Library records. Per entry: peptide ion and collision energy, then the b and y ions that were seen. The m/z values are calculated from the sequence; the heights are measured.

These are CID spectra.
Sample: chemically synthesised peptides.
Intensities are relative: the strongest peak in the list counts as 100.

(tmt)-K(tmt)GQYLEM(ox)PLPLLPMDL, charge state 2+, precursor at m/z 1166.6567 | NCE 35
475.222 (23) y4
587.428 (5) b1
588.306 (10) y5
711.397 (6) b8^2
767.939 (91) b9^2
772.508 (3) b3
798.443 (23) y7
816.465 (5) b10^2
873.007 (93) b11^2
911.527 (1) y8
929.549 (100) b12^2
935.571 (7) b4
978.076 (1) b13^2
1008.580 (8) y9
1043.596 (8) b14^2
1048.656 (12) b5
1101.109 (48) b15^2
1177.698 (22) b6
1324.734 (28) b7
1534.870 (51) b9
1745.007 (8) b11
1745.885 (7) y15
1858.091 (20) b12

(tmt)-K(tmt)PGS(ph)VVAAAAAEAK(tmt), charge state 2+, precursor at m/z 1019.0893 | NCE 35
376.276 (29) y1
430.756 (1) y7^2
447.313 (14) y2
466.274 (1) y8^2
515.808 (1) y9^2
565.343 (4) y10^2
576.355 (9) y3
587.428 (100) b1
589.341 (4) b7^2
647.393 (8) y4
648.842 (2) y11^2
660.378 (5) b9^2
677.352 (2) y12^2
684.481 (1) b2
695.897 (4) b10^2
718.430 (12) y5
725.879 (3) y13^2
731.415 (7) b11^2
741.502 (5) b3
789.467 (17) y6
795.936 (2) b12^2
831.455 (38) b13^2
860.504 (15) y7
908.501 (7) b4
931.541 (23) y8
1007.569 (3) b5
1030.609 (7) y9
1106.638 (7) b6
1129.678 (23) y10
1177.675 (7) b7
1248.712 (4) b8
1296.676 (4) y11
1319.749 (5) b9
1353.698 (37) y12
1390.786 (3) b10
1450.750 (62) y13
1461.823 (3) b11
1590.866 (5) b12
1661.903 (8) b13

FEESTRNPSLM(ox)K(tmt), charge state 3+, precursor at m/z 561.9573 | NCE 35
262.159 (3) y2^2
277.118 (22) b2
318.701 (10) y3^2
362.217 (1) y4^2
375.674 (2) b6^2
376.276 (17) y1
406.161 (7) b3
410.744 (21) y5^2
432.696 (3) b7^2
467.765 (8) y6^2
481.222 (3) b8^2
493.193 (4) b4
523.311 (26) y2
524.738 (17) b9^2
545.816 (21) y7^2
581.280 (9) b10^2
594.241 (2) b5
596.339 (14) y8^2
636.395 (12) y3
639.856 (29) y9^2
654.798 (7) b11^2
704.377 (100) y10^2
723.427 (3) y4
750.342 (4) b6
768.898 (6) y11^2
820.480 (1) y5
864.385 (10) b7
1048.469 (3) b9

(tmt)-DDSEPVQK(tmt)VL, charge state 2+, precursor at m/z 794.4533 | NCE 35
345.197 (7) b1
460.224 (21) b2
521.329 (2) y7^2
547.256 (6) b3
588.428 (6) y3
676.299 (24) b4
679.372 (43) b8^2
716.487 (9) y4
728.906 (32) b9^2
773.352 (100) b5
815.555 (1) y5
872.420 (5) b6
912.608 (27) y6
1000.478 (6) b7
1041.651 (4) y7
1128.683 (22) y8
1243.710 (5) y9

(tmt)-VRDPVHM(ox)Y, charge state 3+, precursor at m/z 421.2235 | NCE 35
182.081 (10) y1
243.174 (3) b2^2
283.126 (3) y4^2
300.687 (49) b3^2
329.239 (14) b1
398.748 (13) b5^2
466.175 (6) y3
467.216 (100) y7^2
540.795 (43) b7^2
662.297 (11) y5

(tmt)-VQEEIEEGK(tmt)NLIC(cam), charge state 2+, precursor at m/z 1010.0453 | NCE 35
329.239 (5) b1
457.297 (4) b2
519.260 (1) y4
531.794 (1) y7^2
586.340 (6) b3
715.382 (15) b4
717.379 (2) y10^2
750.919 (20) b9^2
781.900 (7) y11^2
807.941 (30) b10^2
828.466 (9) b5
845.930 (2) y12^2
864.483 (62) b11^2
876.517 (4) y5
921.025 (100) b12^2
933.539 (18) y6
957.509 (17) b6
1062.582 (12) y7
1086.552 (24) b7
1143.573 (3) b8
1191.624 (12) y8
1304.708 (11) y9
1433.751 (7) y10
1500.831 (1) b9
1562.793 (4) y11
1690.852 (6) y12
1727.958 (2) b11

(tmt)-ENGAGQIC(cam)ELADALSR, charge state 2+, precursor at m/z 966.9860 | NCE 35
359.213 (19) b1
446.272 (100) y4
473.256 (22) b2
530.277 (19) b3
561.299 (15) y5
574.292 (4) y10^2
601.314 (37) b4
632.336 (22) y6
658.336 (19) b5
666.832 (7) y12^2
702.351 (11) y13^2
730.862 (15) y14^2
745.420 (44) y7
786.394 (41) b6
874.463 (30) y8
899.478 (93) b7
1034.494 (37) y9
1059.509 (26) b8
1147.578 (41) y10
1188.552 (33) b9
1275.636 (11) y11
1301.636 (19) b10
1332.658 (26) y12
1372.673 (26) b11
1403.695 (4) y13
1460.716 (19) y14
1487.700 (70) b12
1558.737 (11) b13
1574.759 (19) y15
1671.821 (4) b14
1758.853 (11) b15

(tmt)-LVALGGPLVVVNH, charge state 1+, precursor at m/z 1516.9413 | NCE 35
442.323 (5) b2
513.360 (16) b3
626.444 (25) b4
683.465 (20) b5
740.487 (32) b6
777.462 (4) y7
834.483 (6) y8
837.540 (4) b7
891.505 (11) y9
950.624 (53) b8
1004.589 (6) y10
1049.692 (100) b9
1075.626 (8) y11
1148.760 (88) b10
1174.694 (5) y12
1247.829 (61) b11
1361.872 (58) b12

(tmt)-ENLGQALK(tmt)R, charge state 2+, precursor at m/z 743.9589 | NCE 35
358.753 (5) y4^2
359.213 (33) b1
451.293 (5) y6^2
473.256 (64) b2
507.835 (8) y7^2
532.377 (14) y2
564.856 (90) y8^2
586.340 (44) b3
643.361 (40) b4
645.461 (25) y3
656.903 (100) b8^2
716.498 (36) y4
771.420 (31) b5
842.457 (33) b6
844.557 (14) y5
901.578 (79) y6
955.541 (31) b7
1014.662 (37) y7
1128.705 (55) y8
1312.799 (77) b8